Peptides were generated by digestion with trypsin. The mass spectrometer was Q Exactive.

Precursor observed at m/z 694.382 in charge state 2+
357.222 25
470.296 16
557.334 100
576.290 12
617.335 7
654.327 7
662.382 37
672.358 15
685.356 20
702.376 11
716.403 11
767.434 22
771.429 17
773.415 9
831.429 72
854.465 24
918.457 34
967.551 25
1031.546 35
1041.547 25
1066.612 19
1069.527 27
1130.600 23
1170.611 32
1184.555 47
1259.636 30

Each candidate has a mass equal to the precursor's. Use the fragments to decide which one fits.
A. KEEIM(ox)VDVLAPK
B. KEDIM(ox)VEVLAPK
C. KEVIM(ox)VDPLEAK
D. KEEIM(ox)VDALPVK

Option C, KEVIM(ox)VDPLEAK. Totals of matched b and y ions: 2 for A, 2 for B, 13 for C and 2 for D.

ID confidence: 0.99
Annotation: 557.334 -> y5, 672.358 -> y6, 771.429 -> y7, 918.457 -> y8, 1031.546 -> y9, 1130.600 -> y10, 1259.636 -> y11, 470.296 -> b4, 617.335 -> b5, 716.403 -> b6, 831.429 -> b7, 1041.547 -> b9, 1170.611 -> b10, 854.465 -> y8-64, 967.551 -> y9-64, 1066.612 -> y10-64, 767.434 -> b7-64, 662.382 -> parent-64^2